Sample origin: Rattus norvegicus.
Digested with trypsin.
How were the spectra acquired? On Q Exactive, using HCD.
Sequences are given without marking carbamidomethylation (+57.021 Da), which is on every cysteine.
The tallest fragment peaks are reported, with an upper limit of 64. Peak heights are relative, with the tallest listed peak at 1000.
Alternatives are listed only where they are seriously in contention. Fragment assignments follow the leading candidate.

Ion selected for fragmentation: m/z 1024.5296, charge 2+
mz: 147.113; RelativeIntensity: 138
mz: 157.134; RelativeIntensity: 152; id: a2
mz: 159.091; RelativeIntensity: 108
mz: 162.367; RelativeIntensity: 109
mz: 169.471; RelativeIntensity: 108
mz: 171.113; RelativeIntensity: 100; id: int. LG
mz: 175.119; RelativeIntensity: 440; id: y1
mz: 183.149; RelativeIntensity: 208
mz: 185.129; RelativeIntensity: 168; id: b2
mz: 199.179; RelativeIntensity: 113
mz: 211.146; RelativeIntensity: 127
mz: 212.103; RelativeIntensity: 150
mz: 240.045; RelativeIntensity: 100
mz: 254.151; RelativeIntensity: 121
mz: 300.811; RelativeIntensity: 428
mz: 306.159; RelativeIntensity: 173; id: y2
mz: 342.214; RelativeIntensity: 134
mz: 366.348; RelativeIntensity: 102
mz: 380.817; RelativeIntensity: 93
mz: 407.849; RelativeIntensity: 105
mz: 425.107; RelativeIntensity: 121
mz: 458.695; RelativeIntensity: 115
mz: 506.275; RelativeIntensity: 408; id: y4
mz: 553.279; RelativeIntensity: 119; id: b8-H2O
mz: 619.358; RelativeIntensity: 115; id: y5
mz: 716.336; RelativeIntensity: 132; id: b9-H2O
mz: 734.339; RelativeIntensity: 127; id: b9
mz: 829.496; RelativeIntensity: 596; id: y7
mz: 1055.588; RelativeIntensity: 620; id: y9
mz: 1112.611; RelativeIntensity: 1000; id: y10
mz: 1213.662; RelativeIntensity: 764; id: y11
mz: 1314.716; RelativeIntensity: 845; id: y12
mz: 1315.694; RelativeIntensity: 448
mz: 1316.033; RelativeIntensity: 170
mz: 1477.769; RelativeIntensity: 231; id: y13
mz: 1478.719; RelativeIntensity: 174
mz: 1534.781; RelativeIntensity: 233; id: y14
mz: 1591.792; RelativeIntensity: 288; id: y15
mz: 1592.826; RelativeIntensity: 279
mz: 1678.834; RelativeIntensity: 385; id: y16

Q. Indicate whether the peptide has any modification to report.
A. No, none to report.

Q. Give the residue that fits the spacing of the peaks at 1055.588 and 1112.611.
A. gap=57.023; residue=glycine (G); residue mass=57.021

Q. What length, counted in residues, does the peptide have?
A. Residues: 21.

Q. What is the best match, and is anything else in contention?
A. ALGGASGGYTTGPEPLISLMR
Match confidence: very strong

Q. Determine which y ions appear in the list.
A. y1, y2, y4, y5, y7, y9, y10, y11, y12, y13, y14, y15 and y16.

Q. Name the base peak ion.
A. Peak at m/z 1112.611, assigned y10: the last 10 residues (GPEPLISLMR), charge 1+.

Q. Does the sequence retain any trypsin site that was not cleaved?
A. Zero missed sites.